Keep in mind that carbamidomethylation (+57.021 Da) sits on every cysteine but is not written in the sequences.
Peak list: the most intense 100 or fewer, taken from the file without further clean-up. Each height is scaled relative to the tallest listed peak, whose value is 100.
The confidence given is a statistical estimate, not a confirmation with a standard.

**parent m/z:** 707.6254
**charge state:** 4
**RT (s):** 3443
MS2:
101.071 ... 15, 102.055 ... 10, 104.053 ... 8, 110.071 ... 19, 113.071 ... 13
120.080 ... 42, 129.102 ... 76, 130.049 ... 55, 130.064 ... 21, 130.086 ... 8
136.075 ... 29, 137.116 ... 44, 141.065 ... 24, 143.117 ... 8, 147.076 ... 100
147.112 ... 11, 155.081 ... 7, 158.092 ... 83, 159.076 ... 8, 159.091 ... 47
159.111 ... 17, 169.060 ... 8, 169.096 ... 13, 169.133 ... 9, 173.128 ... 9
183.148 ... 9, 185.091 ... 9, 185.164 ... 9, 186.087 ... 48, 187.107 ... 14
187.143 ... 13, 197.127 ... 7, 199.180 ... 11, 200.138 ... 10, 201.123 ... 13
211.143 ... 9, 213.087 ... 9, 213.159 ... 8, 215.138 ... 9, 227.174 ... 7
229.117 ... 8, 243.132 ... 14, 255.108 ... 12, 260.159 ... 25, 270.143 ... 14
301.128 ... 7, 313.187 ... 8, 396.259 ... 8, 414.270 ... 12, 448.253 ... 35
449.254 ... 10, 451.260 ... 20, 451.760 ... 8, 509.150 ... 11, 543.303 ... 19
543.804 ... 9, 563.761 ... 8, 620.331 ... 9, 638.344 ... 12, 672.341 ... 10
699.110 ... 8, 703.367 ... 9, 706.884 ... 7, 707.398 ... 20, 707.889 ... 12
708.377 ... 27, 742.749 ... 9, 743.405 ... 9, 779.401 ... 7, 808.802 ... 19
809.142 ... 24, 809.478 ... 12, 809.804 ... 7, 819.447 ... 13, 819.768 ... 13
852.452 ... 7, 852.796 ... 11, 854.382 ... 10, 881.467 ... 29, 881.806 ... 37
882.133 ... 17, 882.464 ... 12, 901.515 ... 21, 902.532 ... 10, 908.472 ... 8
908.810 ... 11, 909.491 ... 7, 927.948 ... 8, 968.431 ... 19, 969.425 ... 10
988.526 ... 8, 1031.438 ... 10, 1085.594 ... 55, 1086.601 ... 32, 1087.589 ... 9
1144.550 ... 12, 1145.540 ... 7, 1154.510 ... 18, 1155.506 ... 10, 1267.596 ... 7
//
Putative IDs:
1. NASVDDSRLEELKATLPSPDKLPGFK (prob. 90%)
Elemental formula: C124H203N33O42 | Calculated mass: 2826.4763 Da | Protein: Ubiquitin-like modifier-activating enzyme 1 (UBA1, P22314) | Location: 818-843 | Order not fixed by the main ion series: N1-A2, S7-L16, P19-L22, P23-F25
Assigned peaks: 158.09 [a2]; 129.10 [y1-H2O]; 1085.59 [y10]; 186.09 [b2]; 120.08 [Imm-F]; 881.81 [y24+++ isotope]; 448.25 [y4]; 1086.60 [y10 isotope]; 881.47 [y24+++]; 901.52 [y8]; 451.26 [y8++]; 543.30 [y10++]; 882.13 [y24+++ 2nd isotope]; 819.45 [y22+++]; 414.27 [internal-LKAT]; 638.34 [internal-PSPDKL]; 255.11 [b3-H2O]; 882.46 [y24+++ 3rd isotope]; 147.11 [y1]; 102.06 [Imm-E]; 449.25 [y4 isotope]; 742.75 [y20+++]; 703.37 [parent-NH3++++]; 543.80 [y10++ isotope]; 396.26 [internal-KLPG]; 130.09 [y1-NH3]; 988.53 [y9]; 169.06 [b2-NH3]; 451.76 [y8++ isotope]; 852.45 [y23+++]

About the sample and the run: Species: Homo sapiens. SILAC-labelled cell lysates mixed, limited proteolysis with proteinase K followed by trypsin (double digestion) or trypsin only (single digestion); bottom-up LC-MS/MS on a Q Exactive, three technical injections per biological replicate. The sample: material: cell lysate; method: SILAC, Q Exactive; silac pair: MCF-10A vs MCF-7. Fragmentation method: HCD.